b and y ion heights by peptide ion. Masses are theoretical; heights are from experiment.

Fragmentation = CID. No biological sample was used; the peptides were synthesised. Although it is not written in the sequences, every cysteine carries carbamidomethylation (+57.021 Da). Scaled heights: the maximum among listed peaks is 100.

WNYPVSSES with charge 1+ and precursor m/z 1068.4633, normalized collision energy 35
301.130 / 1 (b2)
322.124 / 1 (y3)
409.157 / 3 (y4)
464.193 / 7 (b3)
508.225 / 1 (y5)
561.246 / 2 (b4)
605.278 / 100 (y6)
660.314 / 20 (b5)
747.346 / 10 (b6)
768.341 / 70 (y7)
834.378 / 12 (b7)
882.384 / 2 (y8)
963.421 / 44 (b8)

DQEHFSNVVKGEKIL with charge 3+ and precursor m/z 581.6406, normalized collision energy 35
187.144 / 1 (y3++)
244.093 / 7 (b2)
245.186 / 9 (y2)
280.176 / 1 (y5++)
329.135 / 1 (b5++)
344.224 / 8 (y6++)
372.651 / 2 (b6++)
373.135 / 6 (b3)
373.281 / 6 (y3)
393.758 / 4 (y7++)
429.672 / 6 (b7++)
443.292 / 9 (y8++)
479.207 / 13 (b8++)
500.314 / 14 (y9++)
502.324 / 6 (y4)
510.194 / 12 (b4)
528.741 / 49 (b9++)
543.830 / 43 (y10++)
559.345 / 32 (y5)
617.364 / 18 (y11++)
621.299 / 5 (b11++)
657.263 / 9 (b5)
685.820 / 60 (b12++)
685.893 / 60 (y12++)
687.440 / 42 (y6)
744.295 / 6 (b6)
749.868 / 100 (b13++)
750.414 / 100 (y13++)
786.508 / 10 (y7)
806.410 / 73 (b14++)
814.444 / 4 (y14++)
858.338 / 11 (b7)
885.577 / 2 (y8)
957.406 / 21 (b8)
999.620 / 1 (y9)
1056.474 / 16 (b9)
1086.652 / 1 (y10)
1184.569 / 1 (b10)
1233.720 / 1 (y11)
1241.591 / 1 (b11)
1370.634 / 1 (b12)
1370.779 / 1 (y12)

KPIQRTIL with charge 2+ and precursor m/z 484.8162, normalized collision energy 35
226.155 / 11 (b2)
234.152 / 1 (b4++)
245.186 / 4 (y2)
312.203 / 2 (b5++)
339.239 / 8 (b3)
346.234 / 3 (y3)
362.727 / 9 (b6++)
372.242 / 6 (y6++)
419.269 / 98 (b7++)
420.769 / 75 (y7++)
467.298 / 53 (b4)
502.335 / 8 (y4)
623.399 / 4 (b5)
630.393 / 28 (y5)
724.446 / 7 (b6)
743.477 / 28 (y6)
837.531 / 7 (b7)
840.530 / 100 (y7)

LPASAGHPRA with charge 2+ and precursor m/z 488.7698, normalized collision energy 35
211.144 / 9 (b2)
246.156 / 1 (y2)
269.148 / 1 (y5++)
282.181 / 5 (b3)
304.667 / 1 (y6++)
343.209 / 28 (y3)
348.183 / 4 (y7++)
366.195 / 2 (b8++)
369.213 / 6 (b4)
383.701 / 16 (y8++)
432.228 / 100 (y9++)
440.250 / 8 (b5)
444.246 / 13 (b9++)
480.268 / 25 (y4)
497.272 / 2 (b6)
537.289 / 23 (y5)
608.326 / 13 (y6)
634.331 / 15 (b7)
695.358 / 18 (y7)
731.383 / 1 (b8)
766.395 / 24 (y8)
863.448 / 3 (y9)

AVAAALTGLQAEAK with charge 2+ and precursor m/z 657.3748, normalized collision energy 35
218.150 / 10 (y2)
242.150 / 4 (b3)
313.187 / 7 (b4)
347.193 / 10 (y3)
384.224 / 15 (b5)
409.224 / 1 (y8++)
418.230 / 26 (y4)
465.766 / 1 (y9++)
497.308 / 33 (b6)
501.285 / 1 (y10++)
536.803 / 1 (y11++)
546.288 / 21 (y5)
572.322 / 11 (y12++)
598.356 / 49 (b7)
621.856 / 1 (y13++)
716.394 / 100 (y7)
768.461 / 19 (b9)
817.441 / 69 (y8)
896.520 / 20 (b10)
930.525 / 38 (y9)
967.557 / 16 (b11)
1001.563 / 18 (y10)
1072.600 / 7 (y11)
1096.600 / 25 (b12)
1143.637 / 6 (y12)
1167.637 / 12 (b13)

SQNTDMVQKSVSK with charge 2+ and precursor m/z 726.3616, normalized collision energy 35
216.098 / 23 (b2)
234.145 / 24 (y2)
330.141 / 5 (b3)
333.213 / 10 (y3)
338.703 / 1 (y6++)
420.245 / 42 (y4)
431.188 / 7 (b4)
453.758 / 6 (y8++)
511.271 / 7 (y9++)
546.215 / 23 (b5)
548.340 / 30 (y5)
560.259 / 1 (b10++)
561.795 / 13 (y10++)
618.816 / 100 (y11++)
653.309 / 12 (b12++)
676.399 / 41 (y6)
677.256 / 27 (b6)
682.846 / 16 (y12++)
775.467 / 35 (y7)
776.324 / 28 (b7)
904.383 / 12 (b8)
906.508 / 85 (y8)
1021.535 / 68 (y9)
1032.478 / 13 (b9)
1119.510 / 16 (b10)
1122.582 / 41 (y10)
1218.578 / 54 (b11)
1236.625 / 57 (y11)
1305.610 / 15 (b12)